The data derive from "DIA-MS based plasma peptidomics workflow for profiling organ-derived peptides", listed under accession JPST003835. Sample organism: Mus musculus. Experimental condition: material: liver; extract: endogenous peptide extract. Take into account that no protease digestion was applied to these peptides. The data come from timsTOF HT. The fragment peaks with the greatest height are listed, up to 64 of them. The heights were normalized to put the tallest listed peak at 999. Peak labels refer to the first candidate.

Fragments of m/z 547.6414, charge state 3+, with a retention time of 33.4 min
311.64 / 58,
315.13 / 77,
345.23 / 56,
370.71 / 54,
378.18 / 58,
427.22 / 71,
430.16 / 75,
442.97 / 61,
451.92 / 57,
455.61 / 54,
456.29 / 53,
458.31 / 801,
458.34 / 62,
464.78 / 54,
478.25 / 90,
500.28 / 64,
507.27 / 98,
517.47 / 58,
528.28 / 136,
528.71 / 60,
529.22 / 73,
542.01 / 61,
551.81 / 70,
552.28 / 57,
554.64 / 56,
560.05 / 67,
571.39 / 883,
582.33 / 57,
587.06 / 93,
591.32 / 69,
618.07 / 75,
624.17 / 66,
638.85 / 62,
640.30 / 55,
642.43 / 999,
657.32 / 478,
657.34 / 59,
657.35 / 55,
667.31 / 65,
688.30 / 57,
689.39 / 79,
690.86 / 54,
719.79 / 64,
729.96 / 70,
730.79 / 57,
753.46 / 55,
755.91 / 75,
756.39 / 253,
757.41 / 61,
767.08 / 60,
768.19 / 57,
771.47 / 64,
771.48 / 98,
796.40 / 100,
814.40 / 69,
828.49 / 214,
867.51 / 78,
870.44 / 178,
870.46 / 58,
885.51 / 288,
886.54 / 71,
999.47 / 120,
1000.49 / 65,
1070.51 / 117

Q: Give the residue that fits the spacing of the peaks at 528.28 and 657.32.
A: That is a gap of 129.04, so it matches glutamate (E) (residue mass 129.04).

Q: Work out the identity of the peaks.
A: 458.31 y4 | 571.39 y5 | 642.43 y6 | 771.48 y7 | 828.49 y8 | 885.51 y9 | 528.28 b5 | 657.32 b6 | 756.39 b7 | 870.44 b9 | 999.47 b10 | 1070.51 b11 | 753.46 y7-H2O | 867.51 y9-H2O | 640.30 b6-NH3 | 500.28 a5 | 430.16 int(NADE)

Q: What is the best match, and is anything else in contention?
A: {"KVNADEVGGEALGRLL": "99%"}

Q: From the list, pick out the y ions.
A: y4, y5, y6, y7, y8 and y9.